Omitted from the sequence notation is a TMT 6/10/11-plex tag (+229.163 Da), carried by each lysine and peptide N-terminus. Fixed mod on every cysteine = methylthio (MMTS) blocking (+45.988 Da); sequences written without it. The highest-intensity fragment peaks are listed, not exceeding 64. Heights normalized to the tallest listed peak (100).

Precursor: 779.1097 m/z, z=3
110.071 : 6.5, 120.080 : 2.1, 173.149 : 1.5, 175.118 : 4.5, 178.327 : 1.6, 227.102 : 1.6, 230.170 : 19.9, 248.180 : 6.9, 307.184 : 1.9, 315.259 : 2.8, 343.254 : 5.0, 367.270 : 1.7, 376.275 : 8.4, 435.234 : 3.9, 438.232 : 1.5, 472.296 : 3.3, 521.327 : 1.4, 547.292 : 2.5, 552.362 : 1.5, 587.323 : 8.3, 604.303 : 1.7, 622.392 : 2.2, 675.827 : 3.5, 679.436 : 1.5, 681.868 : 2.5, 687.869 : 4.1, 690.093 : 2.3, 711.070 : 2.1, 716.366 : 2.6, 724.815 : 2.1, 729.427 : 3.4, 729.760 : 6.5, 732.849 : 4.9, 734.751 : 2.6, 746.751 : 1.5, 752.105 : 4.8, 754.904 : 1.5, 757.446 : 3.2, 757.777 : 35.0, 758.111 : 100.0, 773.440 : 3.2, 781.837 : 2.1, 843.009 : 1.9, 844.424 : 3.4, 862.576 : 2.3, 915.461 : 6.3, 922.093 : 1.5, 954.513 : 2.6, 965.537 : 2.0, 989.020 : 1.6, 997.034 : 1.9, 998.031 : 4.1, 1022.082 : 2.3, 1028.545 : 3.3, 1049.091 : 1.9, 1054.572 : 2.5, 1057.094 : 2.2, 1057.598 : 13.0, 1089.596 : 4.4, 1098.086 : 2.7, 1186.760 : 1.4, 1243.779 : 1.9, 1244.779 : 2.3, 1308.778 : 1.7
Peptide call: IEDEQALGM[Oxidation]QLQ[Deamidated]KK [0.95]
Modifications: oxidation on M9 and deamidation on Q12 | Elemental formula: C93[13C]12H178N21[15N]3O32S | Monoisotopic mass: 2334.3073 Da | Error: -0.0 ppm | Intensity explained: 33% | Backbone bonds with an ion: 11 of 13 | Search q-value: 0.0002 | Precursor neutral mass: 2334.307 Da
Peaks accounted for: [(230.170, "cleaved tag"), (315.259, "a1"), (343.254, "b1"), (367.270, "y2²⁺"), (376.275, "y1"), (472.296, "b2"), (552.362, "y5²⁺"), (587.323, "b3"), (716.366, "b4"), (757.777, "p-CH4SO³⁺"), (773.440, "p-NH3³⁺"), (844.424, "b5"), (862.576, "y3"), (915.461, "b6"), (997.034, "y13²⁺"), (1028.545, "b7"), (1186.760, "y6-CH4SO"), (1243.779, "y7-CH4SO"), (1244.779, "y7-CH4SO isotope")]

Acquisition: Organism of origin: Mus musculus. Sample conditions: strain: C57BL/6J; material: quadriceps muscle; extract: TiO2 phosphopeptide enrichment (acetyl-lysine flow-through); sex: female; mixed groups: young, aged, aged + Corylin, pooled reference. Proteins were proteolysed with trypsin. The instrument in this experiment was Orbitrap Fusion Lumos.